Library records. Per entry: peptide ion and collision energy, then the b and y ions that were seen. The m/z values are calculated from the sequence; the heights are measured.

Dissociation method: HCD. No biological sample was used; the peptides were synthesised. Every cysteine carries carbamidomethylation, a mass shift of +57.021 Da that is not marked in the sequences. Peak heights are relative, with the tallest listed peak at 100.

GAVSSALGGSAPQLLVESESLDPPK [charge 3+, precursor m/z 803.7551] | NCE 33
129.07   27 "b2+" / 147.11   69 "y1+" / 171.11   26 "y3++" / 228.13   34 "b3+" / 244.17   36 "y2+"
315.17   14 "b4+" / 341.22   50 "y3+" / 473.24   12 "b6+" / 586.32   20 "b7+" / 811.94   100 "y15++"
1001.48   20 "y9+" / 1622.86   22 "y15+"

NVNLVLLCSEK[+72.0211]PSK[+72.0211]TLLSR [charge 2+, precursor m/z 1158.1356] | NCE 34
175.12   21 "y1+" / 214.12   42 "b2+" / 262.15   12 "y2+" / 328.16   63 "b3+" / 375.24   9 "y3+"
441.25   52 "b4+" / 540.31   21 "b5+" / 589.37   12 "y5+" / 653.40   9 "b6+" / 973.57   100 "y8+"
1173.68   34 "y9+" / 1302.73   14 "y10+" / 1389.76   35 "y11+"

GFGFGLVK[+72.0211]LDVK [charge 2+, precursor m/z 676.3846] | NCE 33
147.11   16 "y1+" / 205.10   53 "b2+" / 246.18   30 "y2+" / 262.12   61 "b3+" / 361.21   21 "y3+"
387.24   2 "y6++" / 409.19   2 "b4+" / 443.78   2 "y7++" / 466.21   2 "b5+" / 472.29   1 "y8++"
474.29   26 "y4+" / 545.83   1 "y9++" / 579.29   3 "b6+" / 674.41   58 "y5+" / 678.36   2 "b7+"
773.48   71 "y6+" / 878.48   1 "b8+" / 886.56   23 "y7+" / 943.58   100 "y8+" / 991.56   1 "b9+"
1090.65   13 "y9+" / 1147.67   38 "y10+"

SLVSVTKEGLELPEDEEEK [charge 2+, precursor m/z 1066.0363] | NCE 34
147.11   23 "y1+" / 201.12   57 "b2+" / 276.16   14 "y2+" / 300.19   18 "b3+" / 387.22   24 "b4+"
534.24   14 "y4+" / 649.27   10 "y5+" / 778.31   8 "y6+" / 823.39   7 "y14++" / 844.48   23 "b8+"
875.36   100 "y7+" / 901.50   9 "b9+" / 988.45   27 "y8+" / 1117.49   17 "y9+" / 1143.63   9 "b11+"
1230.57   12 "y10+" / 1256.71   12 "b12+" / 1287.60   37 "y11+" / 1416.64   25 "y12+" / 1544.73   18 "y13+"
1645.78   20 "y14+"

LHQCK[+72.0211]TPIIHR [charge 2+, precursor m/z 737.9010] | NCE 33
175.12   28 "y1+" / 251.15   100 "b2+" / 312.18   17 "y2+" / 379.21   29 "b3+" / 425.26   12 "y3+"
635.40   31 "y5+" / 736.45   14 "y6+"

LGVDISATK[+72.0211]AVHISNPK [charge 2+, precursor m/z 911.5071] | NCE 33
147.11   17 "y1+" / 171.11   21 "b2+" / 244.17   39 "y2+" / 270.18   8 "b3+" / 358.21   7 "y3+"
385.21   84 "b4+" / 445.24   27 "y4+" / 498.29   9 "b5+" / 558.32   14 "y5+" / 583.83   5 "y10++"
585.32   6 "b6+" / 619.35   4 "y11++" / 662.86   11 "y12++" / 695.38   51 "y6+" / 719.41   3 "y13++"
776.92   8 "y14++" / 794.45   22 "y7+" / 865.49   33 "y8+" / 1028.56   4 "b10+" / 1065.61   28 "y9+"
1127.63   5 "b11+" / 1166.65   43 "y10+" / 1237.69   45 "y11+" / 1264.69   12 "b12+" / 1324.72   100 "y12+"
1377.77   4 "b13+" / 1437.81   17 "y13+" / 1552.83   10 "y14+" / 1578.85   7 "b15+"

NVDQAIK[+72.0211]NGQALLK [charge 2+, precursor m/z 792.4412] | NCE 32
147.11   100 "y1+" / 214.12   56 "b2+" / 260.20   22 "y2+" / 329.15   30 "b3+" / 373.28   21 "y3+"
444.32   13 "y4+" / 457.20   26 "b4+" / 472.28   1 "y8++" / 478.25   15 "b8++" / 506.76   3 "b9++"
528.24   27 "b5+" / 528.82   2 "y9++" / 564.34   4 "y10++" / 572.38   10 "y5+" / 606.30   3 "b11++"
629.40   18 "y6+" / 641.33   37 "b6+" / 685.89   1 "y12++" / 719.39   9 "b13++" / 743.44   47 "y7+"
943.56   58 "y8+" / 1056.64   31 "y9+" / 1127.68   19 "y10+" / 1140.56   1 "b10+" / 1255.74   20 "y11+"
1324.69   4 "b12+" / 1370.76   32 "y12+"

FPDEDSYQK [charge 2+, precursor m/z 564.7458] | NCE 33
147.11   34 "y1+" / 245.13   9 "b2+" / 275.17   12 "y2+" / 438.23   10 "y3+" / 491.21   100 "y8++"
525.27   21 "y4+" / 604.22   5 "b5+" / 640.29   13 "y5+" / 691.26   4 "b6+" / 769.34   30 "y6+"
884.36   96 "y7+" / 981.42   43 "y8+"

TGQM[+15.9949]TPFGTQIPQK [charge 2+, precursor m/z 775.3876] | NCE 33
147.11   23 "y1+" / 159.08   8 "b2+" / 275.17   6 "y2+" / 287.14   33 "b3+" / 372.22   100 "y3+"
434.17   13 "b4+" / 485.31   10 "y4+" / 508.28   4 "y9++" / 535.22   5 "b5+" / 613.37   4 "y5+"
771.44   11 "y7+" / 918.50   6 "y8+" / 1015.56   57 "y9+" / 1116.60   14 "y10+" / 1263.64   5 "y11+"